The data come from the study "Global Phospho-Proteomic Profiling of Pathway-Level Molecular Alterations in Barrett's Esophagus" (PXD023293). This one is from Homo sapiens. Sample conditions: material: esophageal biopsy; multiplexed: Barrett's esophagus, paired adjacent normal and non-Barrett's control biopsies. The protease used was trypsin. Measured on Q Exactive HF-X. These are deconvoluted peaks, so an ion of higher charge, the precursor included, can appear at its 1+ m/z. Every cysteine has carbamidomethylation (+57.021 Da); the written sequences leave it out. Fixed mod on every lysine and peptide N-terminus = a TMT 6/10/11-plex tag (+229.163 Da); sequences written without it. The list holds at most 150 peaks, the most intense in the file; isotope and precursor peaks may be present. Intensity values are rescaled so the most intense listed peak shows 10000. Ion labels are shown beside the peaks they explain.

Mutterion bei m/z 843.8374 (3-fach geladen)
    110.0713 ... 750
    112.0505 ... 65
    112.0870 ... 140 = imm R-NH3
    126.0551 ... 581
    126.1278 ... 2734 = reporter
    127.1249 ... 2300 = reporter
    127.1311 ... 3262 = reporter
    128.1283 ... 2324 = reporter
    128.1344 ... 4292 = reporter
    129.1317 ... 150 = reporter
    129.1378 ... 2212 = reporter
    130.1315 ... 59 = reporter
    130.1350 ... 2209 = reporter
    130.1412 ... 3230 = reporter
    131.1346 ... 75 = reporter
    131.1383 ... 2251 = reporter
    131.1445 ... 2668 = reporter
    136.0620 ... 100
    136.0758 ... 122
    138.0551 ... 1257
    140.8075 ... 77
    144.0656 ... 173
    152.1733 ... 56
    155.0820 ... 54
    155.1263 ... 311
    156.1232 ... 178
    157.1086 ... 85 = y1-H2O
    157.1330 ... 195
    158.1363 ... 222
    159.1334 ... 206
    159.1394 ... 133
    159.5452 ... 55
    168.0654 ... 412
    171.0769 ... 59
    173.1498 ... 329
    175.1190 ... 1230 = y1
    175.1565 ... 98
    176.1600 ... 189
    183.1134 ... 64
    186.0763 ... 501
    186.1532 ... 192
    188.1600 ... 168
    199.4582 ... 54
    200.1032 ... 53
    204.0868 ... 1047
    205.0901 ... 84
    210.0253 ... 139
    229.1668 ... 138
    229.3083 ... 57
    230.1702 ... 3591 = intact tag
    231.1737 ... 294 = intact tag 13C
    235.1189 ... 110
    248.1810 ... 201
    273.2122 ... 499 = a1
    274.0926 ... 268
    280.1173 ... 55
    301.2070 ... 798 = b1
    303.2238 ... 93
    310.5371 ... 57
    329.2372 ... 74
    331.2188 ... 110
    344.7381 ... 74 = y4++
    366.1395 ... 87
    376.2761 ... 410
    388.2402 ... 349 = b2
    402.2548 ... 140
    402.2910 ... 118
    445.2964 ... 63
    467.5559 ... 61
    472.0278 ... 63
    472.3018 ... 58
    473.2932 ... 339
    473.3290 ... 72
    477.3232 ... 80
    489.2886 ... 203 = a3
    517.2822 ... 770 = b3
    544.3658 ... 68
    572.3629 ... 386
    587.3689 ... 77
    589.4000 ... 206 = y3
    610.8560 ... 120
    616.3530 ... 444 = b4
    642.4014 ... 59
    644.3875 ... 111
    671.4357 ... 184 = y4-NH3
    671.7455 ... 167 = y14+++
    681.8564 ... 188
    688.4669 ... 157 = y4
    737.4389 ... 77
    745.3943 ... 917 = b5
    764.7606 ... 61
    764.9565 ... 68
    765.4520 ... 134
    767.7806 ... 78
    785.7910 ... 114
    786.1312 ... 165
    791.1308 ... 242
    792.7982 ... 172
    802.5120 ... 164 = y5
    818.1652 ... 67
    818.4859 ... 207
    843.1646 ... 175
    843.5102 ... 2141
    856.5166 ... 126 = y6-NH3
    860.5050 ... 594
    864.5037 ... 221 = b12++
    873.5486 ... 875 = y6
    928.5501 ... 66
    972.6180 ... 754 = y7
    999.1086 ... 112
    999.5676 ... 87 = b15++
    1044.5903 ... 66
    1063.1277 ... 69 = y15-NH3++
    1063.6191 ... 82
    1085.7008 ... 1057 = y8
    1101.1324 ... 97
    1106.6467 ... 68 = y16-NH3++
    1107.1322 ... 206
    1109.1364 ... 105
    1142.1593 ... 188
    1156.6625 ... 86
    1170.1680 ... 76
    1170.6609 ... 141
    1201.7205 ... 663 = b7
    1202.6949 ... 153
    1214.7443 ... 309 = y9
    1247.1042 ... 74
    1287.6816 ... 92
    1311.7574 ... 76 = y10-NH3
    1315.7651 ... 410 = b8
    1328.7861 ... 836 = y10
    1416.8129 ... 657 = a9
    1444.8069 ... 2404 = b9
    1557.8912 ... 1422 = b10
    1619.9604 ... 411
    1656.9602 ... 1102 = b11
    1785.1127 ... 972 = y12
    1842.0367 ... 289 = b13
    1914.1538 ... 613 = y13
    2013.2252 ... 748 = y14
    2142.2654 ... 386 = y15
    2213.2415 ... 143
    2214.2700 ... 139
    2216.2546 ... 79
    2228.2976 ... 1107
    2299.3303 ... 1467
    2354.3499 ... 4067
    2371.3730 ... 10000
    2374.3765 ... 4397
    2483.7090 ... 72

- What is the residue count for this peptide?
  It contains 17 residues.

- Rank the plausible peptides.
  ASEVEVKNEIVANVGKR
Confidence in the match: near certain